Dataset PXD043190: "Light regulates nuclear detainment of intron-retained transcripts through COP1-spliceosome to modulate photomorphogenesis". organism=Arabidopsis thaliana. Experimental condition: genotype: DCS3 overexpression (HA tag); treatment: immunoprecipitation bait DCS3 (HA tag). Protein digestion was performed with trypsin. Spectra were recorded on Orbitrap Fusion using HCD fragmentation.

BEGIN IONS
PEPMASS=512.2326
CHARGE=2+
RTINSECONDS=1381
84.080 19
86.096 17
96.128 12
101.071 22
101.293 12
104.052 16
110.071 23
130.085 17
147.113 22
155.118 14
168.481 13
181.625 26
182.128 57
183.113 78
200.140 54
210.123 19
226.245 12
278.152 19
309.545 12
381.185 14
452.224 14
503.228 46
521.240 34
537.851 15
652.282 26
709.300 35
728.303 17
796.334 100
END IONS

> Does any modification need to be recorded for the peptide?
Modifications to report: none.

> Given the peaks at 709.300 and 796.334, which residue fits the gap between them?
The separation is 87.034, consistent with serine (S) at residue mass 87.032.

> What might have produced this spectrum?
#1 QVSGMDQMK (near certain)

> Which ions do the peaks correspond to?
84.080 → Imm-K-NH3
101.071 → a1
104.052 → Imm-M
130.085 → y1-NH3
147.113 → y1
200.140 → a2
210.123 → b2-H2O
278.152 → y2
503.228 → b5
521.240 → y4
652.282 → y5
709.300 → y6
728.303 → b7-H2O
796.334 → y7

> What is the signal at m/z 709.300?
Ion: y6. m/z: 709.300. Corresponds to the last 6 residues (GMDQMK), charge 1+.

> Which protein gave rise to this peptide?
Two pore calcium channel protein 1 (TPC1, Q94KI8), residues 315 to 323; the same sequence is also encoded elsewhere (other genes: 3).

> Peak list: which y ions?
y1, y2, y4, y5, y6 and y7.

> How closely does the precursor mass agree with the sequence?
Theory gives m/z 512.2335; the error is then -1.8 ppm.